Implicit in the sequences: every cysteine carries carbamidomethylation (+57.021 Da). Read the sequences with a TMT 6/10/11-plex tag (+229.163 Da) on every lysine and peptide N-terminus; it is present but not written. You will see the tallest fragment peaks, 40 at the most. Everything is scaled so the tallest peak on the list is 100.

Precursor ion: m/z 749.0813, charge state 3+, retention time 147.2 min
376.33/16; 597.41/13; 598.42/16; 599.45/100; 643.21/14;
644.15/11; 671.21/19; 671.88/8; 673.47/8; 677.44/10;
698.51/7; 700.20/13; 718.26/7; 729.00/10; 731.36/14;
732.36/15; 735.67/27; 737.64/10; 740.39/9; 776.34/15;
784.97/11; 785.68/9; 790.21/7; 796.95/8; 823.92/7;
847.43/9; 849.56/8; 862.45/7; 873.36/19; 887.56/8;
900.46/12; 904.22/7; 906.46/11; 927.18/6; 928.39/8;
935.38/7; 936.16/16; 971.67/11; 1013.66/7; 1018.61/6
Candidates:
1. ELVLSELSQGLAVELMER, probability 0.90
Mods: only the fixed ones; Chemical formula: C95[13C]4H170N23[15N]O32S; Precursor mass error: -0.8 ppm; Intensity explained: 33%; Bonds covered: 10 of 17; Protein: Germinal-center associated nuclear protein (MCM3AP, O60318); Protein's organism: Homo sapiens; Measured neutral mass: 2244.222 Da
Fragment matches: 677.44 y5+, 776.34 y6+, 847.43 y7+, 673.47 y12++, 887.56 y16++, 900.46 b6+, 1013.66 b7+, 643.21 b10++, 700.20 b11++, 735.67 b12++, 784.97 b13++, 849.56 b14++, 906.46 b15++, 971.67 b16++, 729.00 y13-H2O++

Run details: The sample derives from Homo sapiens. Protein cleavage by trypsin. Acquired on Orbitrap Fusion with CID. MS2 resolution: low (0.5 m/z tolerance).